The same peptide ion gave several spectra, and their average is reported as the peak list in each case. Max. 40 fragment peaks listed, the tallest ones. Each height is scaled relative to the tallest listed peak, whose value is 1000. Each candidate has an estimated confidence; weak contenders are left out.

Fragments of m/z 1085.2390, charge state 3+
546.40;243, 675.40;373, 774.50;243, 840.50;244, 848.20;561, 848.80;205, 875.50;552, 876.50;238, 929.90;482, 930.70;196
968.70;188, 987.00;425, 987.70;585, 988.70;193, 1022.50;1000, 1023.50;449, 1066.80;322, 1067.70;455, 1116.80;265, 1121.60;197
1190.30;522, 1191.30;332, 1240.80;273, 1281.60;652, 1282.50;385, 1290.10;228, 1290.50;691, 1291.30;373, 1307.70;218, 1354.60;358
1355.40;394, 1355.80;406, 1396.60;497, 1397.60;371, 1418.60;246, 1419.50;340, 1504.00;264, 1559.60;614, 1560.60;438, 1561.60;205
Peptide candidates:
1. KLVAEVSLKNPLSDSLYDC(cam)VFTVEGAGLTK (confidence 0.90)
Share of listed intensity explained: 74% | Protein: Protein-glutamine gamma-glutamyltransferase 2 (Tgm2, Q9WVJ6) | Protein positions: 601-630 | Taxon: Rattus norvegicus | Order not shown by the fragments: K1-V6, S7-L8, N10-L16, G25-A26, G27-L28, T29-K30
Explained peaks:
y6: 546.40
y7: 675.40
y8: 774.50
y9: 875.50
y10: 1022.50
y11: 1121.60
y12: 1281.60
y13: 1396.60
y14: 1559.60
y24^2: 1307.70
b8: 840.50
b9: 968.70
b16^2: 848.20
b17^2: 929.90
b18^2: 987.00
b19^2: 1066.80
b20^2: 1116.80
b21^2: 1190.30
b22^2: 1240.80
b23^2: 1290.50
b24^2: 1354.60
b26^2: 1418.60
b28^2: 1504.00
y9 13C: 876.50
y10 13C: 1023.50
y12 13C: 1282.50
y13 13C: 1397.60
y14 13C: 1560.60

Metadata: This one is from Rattus norvegicus. How were the ions fragmented? By CID. Expect fragment mass errors of up to 0.5 m/z.